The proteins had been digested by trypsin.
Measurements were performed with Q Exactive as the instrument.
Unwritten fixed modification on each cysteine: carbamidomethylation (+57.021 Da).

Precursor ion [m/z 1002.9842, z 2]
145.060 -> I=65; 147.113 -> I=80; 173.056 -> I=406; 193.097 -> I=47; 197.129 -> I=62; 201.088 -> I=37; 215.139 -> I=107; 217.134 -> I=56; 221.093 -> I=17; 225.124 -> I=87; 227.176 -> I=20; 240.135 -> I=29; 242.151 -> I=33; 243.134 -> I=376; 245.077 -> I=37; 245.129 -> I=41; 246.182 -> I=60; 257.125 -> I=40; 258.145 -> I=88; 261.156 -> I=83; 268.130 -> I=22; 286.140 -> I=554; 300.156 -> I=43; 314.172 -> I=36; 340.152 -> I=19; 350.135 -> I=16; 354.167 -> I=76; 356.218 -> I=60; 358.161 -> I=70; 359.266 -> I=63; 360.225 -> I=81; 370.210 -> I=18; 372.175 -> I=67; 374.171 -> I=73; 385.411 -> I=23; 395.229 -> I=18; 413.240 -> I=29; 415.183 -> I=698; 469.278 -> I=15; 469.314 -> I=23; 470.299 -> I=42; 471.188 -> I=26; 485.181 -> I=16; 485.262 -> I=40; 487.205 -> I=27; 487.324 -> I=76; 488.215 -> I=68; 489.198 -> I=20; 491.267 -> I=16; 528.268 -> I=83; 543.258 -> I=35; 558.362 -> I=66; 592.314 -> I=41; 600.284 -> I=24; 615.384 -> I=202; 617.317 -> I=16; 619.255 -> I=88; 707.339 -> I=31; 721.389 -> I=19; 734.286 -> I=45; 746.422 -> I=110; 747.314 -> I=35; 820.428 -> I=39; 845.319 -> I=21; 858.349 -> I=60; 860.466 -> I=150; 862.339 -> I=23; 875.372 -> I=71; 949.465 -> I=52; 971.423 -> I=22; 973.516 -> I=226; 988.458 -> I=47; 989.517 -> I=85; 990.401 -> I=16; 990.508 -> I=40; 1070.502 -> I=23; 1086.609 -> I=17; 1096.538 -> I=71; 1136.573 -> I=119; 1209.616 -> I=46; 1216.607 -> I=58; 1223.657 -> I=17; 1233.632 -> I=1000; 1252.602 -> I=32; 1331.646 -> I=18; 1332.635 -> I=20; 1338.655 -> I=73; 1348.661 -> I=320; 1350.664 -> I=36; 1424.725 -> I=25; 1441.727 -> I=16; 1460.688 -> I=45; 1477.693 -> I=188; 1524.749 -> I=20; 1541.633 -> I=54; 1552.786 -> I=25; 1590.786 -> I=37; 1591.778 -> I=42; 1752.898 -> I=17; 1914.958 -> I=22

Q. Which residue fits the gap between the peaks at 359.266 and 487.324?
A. The difference is 128.058, which corresponds to glutamine (Q), residue mass 128.059.

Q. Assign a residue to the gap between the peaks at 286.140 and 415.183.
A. For a gap of 129.043, the match is glutamate (E), with residue mass 129.043.

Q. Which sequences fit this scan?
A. [Carbamyl]-EIELEDPFENMGAQLVK (high)

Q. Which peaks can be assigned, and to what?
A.
y1: 147.113
y2: 246.182
y3: 359.266
y4: 487.324
y5: 558.362
y6: 615.384
y7: 746.422
y8: 860.466
y9: 989.517
y10: 1136.573
y11: 1233.632
y11++: 617.317
y12: 1348.661
y13: 1477.693
y14: 1590.786
b1: 173.056
b2: 286.140
b3: 415.183
b4: 528.268
y4-H2O: 469.314
y4-NH3: 470.299
y11-NH3: 1216.607
b2-H2O: 268.130
a1: 145.060
a2: 258.145
IE-CO internal: 215.139
PF-CO internal: 217.134
IE-H2O internal: 225.124
QL internal: 242.151
IE internal: 243.134
ED internal: 245.077
PF internal: 245.129
GAQ internal: 257.125
LED-H2O internal: 340.152
ELE-H2O internal: 354.167
IEL internal: 356.218
LED internal: 358.161
GAQL internal: 370.210
ELE internal: 372.175
PFE internal: 374.171
IELE internal: 485.262
ELED internal: 487.205
PFEN internal: 488.215
EDPF internal: 489.198
PFENM internal: 619.255
y14 M+1: 1591.778